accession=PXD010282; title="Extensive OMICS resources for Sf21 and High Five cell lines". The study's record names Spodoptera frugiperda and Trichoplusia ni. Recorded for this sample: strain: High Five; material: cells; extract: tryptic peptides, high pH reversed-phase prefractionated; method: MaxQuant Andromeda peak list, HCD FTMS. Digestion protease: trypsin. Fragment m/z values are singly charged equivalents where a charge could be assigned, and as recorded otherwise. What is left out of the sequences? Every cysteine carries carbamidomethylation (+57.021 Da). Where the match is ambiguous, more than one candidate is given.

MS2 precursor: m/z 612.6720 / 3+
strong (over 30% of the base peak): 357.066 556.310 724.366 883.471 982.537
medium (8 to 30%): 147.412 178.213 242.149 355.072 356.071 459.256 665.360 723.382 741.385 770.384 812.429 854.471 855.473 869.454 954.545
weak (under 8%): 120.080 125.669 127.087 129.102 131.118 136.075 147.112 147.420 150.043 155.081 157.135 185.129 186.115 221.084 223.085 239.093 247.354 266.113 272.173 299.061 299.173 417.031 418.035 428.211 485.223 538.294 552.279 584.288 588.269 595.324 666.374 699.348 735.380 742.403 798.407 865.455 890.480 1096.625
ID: LALTHEFAVIQGPPGTGK
Certainty: 99%
Mods: none | Monoisotopic mass: 1834.9941 Da | Precursor mass error: +0.0 ppm | Backbone bonds with an ion: 9 of 17 | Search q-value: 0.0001 | From protein: NFX1-type zinc finger-containing protein 1-like (LOC113498514, A0A7E5W1E6) | Species: Trichoplusia ni
Marked peaks:
120.08  F immonium
127.09  internal GP-CO
129.10  y1-H2O
147.11  y1
155.08  internal GP
157.14  a2
185.13  b2
242.15  internal IQ
299.17  internal IQG
459.26  y5
538.29  y6-H2O
556.31  y6
595.32  y7-H2O
665.36  b6
723.38  y8-H2O
724.37  y8-NH3
741.39  y8
812.43  b7
854.47  y9
855.47  a8
865.46  b8-H2O
883.47  b8
954.55  a9
982.54  b9